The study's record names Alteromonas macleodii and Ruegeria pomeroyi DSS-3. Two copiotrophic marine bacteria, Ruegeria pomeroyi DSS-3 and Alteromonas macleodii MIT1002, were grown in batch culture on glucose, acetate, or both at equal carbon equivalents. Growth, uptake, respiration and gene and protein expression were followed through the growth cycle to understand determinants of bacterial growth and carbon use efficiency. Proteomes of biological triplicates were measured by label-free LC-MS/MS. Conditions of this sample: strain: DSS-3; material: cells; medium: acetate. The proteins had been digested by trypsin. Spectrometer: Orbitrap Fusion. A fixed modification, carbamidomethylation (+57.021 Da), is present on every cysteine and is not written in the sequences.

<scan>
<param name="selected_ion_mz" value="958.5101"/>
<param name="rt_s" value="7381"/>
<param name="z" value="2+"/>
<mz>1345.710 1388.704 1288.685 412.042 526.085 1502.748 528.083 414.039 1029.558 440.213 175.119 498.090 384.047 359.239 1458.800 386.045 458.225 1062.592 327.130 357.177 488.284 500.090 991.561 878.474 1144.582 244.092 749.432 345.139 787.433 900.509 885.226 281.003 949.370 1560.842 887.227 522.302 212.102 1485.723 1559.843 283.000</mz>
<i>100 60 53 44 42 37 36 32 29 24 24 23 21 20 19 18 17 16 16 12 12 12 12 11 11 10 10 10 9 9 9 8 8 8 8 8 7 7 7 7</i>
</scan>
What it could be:
1. IDQTLGPEALENLYALR (confidence 99%)
Formula: C85H138N22O28; Calculated monoisotopic mass: 1915.0051 Da; Share of listed intensity explained: 46%; Cleavages seen: 11 of 16; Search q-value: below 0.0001; Organism: Ruegeria pomeroyi; Neutral mass: 1915.006 Da
Annotation:
m/z 1345.710: y12
m/z 1288.685: y11
m/z 440.213: b4-H2O
m/z 175.119: y1
m/z 359.239: y3
m/z 1458.800: y13
m/z 458.225: b4
m/z 1062.592: y9
m/z 327.130: int DQT-H2O
m/z 357.177: b3
m/z 991.561: y8
m/z 878.474: y7
m/z 244.092: int DQ
m/z 749.432: y6
m/z 345.139: int DQT
m/z 1560.842: y14 13C
m/z 522.302: y4
m/z 1559.843: y14